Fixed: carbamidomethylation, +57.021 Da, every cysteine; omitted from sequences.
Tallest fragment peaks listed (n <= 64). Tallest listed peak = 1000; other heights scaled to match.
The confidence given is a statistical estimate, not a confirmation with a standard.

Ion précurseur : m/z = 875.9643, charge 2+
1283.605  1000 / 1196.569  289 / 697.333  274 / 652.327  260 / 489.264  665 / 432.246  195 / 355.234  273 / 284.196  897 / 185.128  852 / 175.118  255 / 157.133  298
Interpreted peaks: y4 (432.246); y5 +G (489.264); y6 +Y (652.327); y11 (1196.569); y12 +S (1283.605); b2 +AL (185.128); b3 +V (284.196); b4 +A (355.234); a2 (157.133)
First choice: ALVALSSDTIQYGPSTK - secure
Formula: C77H127N19O27
Calculated mass: 1749.9149 Da
Precursor error: -0.5 ppm
Matched intensity: 90%
Bonds covered: 8 of 16
Protein: Uncharacterized protein (CHLRE_12g509900v5, A0A2K3D2P3)
Protein's organism: Chlamydomonas reinhardtii
Observed mass: 1749.914 Da
Stretches of unproven order: A1-L2, S7-Q11, P14-K17

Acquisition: The sample is from Chlamydomonas reinhardtii. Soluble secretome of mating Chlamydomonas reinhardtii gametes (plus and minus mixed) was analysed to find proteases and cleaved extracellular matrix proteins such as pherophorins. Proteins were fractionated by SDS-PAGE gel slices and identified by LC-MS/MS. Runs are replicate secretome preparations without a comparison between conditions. Sample details: material: soluble secretome of mating gametes; extract: SDS-PAGE gel slice, tryptic digest. Digestion: trypsin. The peptides were measured on Orbitrap Fusion.